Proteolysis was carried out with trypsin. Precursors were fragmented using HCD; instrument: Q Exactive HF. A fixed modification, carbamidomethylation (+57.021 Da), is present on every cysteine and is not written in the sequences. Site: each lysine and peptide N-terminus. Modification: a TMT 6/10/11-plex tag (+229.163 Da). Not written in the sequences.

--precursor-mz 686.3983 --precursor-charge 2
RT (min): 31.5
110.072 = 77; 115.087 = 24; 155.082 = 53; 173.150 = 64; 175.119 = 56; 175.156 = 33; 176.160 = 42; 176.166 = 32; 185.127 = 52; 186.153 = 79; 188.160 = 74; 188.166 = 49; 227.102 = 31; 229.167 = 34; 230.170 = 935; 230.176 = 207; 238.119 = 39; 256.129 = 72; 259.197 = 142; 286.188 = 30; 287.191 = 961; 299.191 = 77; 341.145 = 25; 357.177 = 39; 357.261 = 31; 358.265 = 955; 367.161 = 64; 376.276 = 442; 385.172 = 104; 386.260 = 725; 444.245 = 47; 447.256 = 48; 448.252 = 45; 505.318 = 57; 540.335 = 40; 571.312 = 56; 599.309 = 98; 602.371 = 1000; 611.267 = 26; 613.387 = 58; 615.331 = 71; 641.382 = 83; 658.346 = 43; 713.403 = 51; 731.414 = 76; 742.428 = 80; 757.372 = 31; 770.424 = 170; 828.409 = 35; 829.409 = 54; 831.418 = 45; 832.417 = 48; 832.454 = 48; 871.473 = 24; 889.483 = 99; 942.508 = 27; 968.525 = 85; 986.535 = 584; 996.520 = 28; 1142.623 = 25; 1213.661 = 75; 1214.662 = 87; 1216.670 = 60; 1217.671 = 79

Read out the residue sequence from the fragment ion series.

The 2+ precursor at m/z 686.3983 corresponds to a neutral mass of 1370.782 Da.

The y series goes from the C-terminus, and its starting value is water plus a proton (19.018):
y1 376.276: +357.258 = K(+229.16)
y2 505.318: +129.042 = E
y3 602.371: +97.053 = P
y4 731.414: +129.043 = E
y5 832.454: +101.040 = T
y6 889.483: +57.029 = G
y7 986.535: +97.052 = P
MH+ - last y ion: 385.25 = perhaps R, or G + V, after taking off the terminal +229.16 (order unknown)

With a proton (1.007) as the starting point, the b ladder from the N-terminus reads:
b1 287.191: +286.184 = G with the terminal +229.16
b2 386.260: +99.069 = V
b4 540.335: +154.075 = perhaps G + P (order unknown)
b5 641.382: +101.047 = T
b6 770.424: +129.042 = E
b8 996.520: +226.096 = perhaps E + P (order unknown)
MH+ - H2O - last b ion: 357.26 = K(+229.16)

GVPGTEPEK, calculated mass 1370.781 Da, is the peptide that was matched.

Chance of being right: 99%
Assignments: int. PG at 155.082, int. EP at 227.102, cleaved tag at 230.170, int. PGT-H2O at 238.119, int. PGT at 256.129, a1 at 259.197, b1 at 287.191, a2 at 358.265, y1 at 376.276, int. PGTE at 385.172, b2 at 386.260, y2 at 505.318, b4 at 540.335, y3 at 602.371, int. PGTEPE at 611.267, a5 at 613.387, b5 at 641.382, y4-H2O at 713.403, y4 at 731.414, a6 at 742.428, b6 at 770.424, y5 at 832.454, y6-H2O at 871.473, y6 at 889.483, y7-H2O at 968.525, y7 at 986.535, b8 at 996.520